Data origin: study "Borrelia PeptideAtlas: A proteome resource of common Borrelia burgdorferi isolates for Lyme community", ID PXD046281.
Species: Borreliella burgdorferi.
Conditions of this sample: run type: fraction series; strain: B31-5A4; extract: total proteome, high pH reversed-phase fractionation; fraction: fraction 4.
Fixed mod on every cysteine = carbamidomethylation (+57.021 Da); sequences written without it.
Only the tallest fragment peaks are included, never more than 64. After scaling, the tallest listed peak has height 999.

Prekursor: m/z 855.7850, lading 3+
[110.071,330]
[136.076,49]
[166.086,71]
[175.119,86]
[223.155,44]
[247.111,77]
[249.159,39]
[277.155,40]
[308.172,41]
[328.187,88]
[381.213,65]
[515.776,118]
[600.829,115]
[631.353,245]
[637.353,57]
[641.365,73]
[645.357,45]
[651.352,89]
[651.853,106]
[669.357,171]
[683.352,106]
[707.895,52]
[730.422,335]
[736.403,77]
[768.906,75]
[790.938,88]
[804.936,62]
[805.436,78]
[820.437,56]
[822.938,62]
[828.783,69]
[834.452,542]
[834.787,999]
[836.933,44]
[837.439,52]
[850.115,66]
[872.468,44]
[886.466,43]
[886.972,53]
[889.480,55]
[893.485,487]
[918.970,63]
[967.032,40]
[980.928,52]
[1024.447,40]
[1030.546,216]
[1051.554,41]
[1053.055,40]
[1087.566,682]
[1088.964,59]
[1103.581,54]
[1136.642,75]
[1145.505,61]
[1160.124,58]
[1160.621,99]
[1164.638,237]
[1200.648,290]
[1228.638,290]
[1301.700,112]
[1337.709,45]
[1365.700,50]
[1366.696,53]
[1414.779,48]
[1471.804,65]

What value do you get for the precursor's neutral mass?
Neutral mass: 2564.333 Da; formula: (m/z − 1.00728) × 3.

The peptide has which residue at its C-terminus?
Arginine, i.e. R.

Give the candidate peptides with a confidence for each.
VM[+15.9949]LTGDRPTGALHLGHYVGSVVNR, 0.99

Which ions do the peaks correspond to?
H immonium 110.071; Y immonium 136.076; y1 175.119; b2 247.111; internal HLG 308.172; y9^2 515.776; y11^2 600.829; y6 631.353; y12^2 669.357; b13^2 683.352; y7 730.422; p-64^3 834.452; p-64^3 M+1 834.787; b16^2 836.933; b16^2 M+1 837.439; p-17^3 850.115; y8 893.485; y18^2 967.032; y9 1030.546; b11-64 1051.554; y20^2 1053.055; y10 1087.566; y21^2 1103.581; y22^2 1160.124; y22^2 M+1 1160.621; b12-64 1164.638; y11 1200.648; b12 1228.638; b13-64 1301.700; y12 1337.709; b13 1365.700; b13 M+1 1366.696; b14-64 1414.779; b15-64 1471.804